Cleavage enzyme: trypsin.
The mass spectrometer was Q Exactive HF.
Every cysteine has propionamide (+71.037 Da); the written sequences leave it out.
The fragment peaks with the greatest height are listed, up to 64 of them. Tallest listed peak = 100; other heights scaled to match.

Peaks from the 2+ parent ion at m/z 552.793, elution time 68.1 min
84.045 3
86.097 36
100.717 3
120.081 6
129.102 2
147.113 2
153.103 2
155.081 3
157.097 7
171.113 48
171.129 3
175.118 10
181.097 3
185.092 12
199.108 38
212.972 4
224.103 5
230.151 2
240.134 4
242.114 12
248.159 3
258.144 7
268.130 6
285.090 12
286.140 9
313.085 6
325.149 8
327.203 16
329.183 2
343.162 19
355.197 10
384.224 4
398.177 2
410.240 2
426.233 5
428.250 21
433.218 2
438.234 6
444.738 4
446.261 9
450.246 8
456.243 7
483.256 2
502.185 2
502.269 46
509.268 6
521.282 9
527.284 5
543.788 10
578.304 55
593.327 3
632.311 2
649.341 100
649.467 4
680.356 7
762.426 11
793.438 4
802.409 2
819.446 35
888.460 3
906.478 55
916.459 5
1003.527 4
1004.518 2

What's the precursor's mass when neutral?
1103.571 Da, found by subtracting 1.00728 from the m/z and multiplying the difference by 2.

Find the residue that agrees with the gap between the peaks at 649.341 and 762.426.
The gap comes to 113.085. The residue that fits is leucine or isoleucine (L/I), residue mass 113.084.

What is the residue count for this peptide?
It has 11 residues.

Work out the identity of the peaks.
{"175.118": "y1", "450.246": "y3", "521.282": "y4", "578.304": "y5", "649.341": "y6", "762.426": "y7", "819.446": "y8", "906.478": "y9", "1003.527": "y10", "502.269": "y10^2", "199.108": "b2", "286.140": "b3", "343.162": "b4", "456.243": "b5", "527.284": "b6", "802.409": "b9", "433.218": "y3-NH3", "632.311": "y6-NH3", "888.460": "y9-H2O", "444.738": "y9-H2O^2", "181.097": "b2-H2O", "268.130": "b3-H2O", "325.149": "b4-H2O", "438.234": "b5-H2O", "509.268": "b6-H2O", "171.113": "a2", "258.144": "a3", "428.250": "a5", "543.788": "parent-H2O^2", "157.097": "int PS-CO", "185.092": "int PS", "224.103": "int PSG-H2O", "242.114": "int PSG", "329.183": "int SGIA", "355.197": "int PSGI", "426.233": "int PSGIA", "483.256": "int PSGIAG", "84.045": "Imm-Q-NH3", "86.097": "Imm-L/I", "120.081": "Imm-F"}

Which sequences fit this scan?
* TPSGIAGAFQR 99%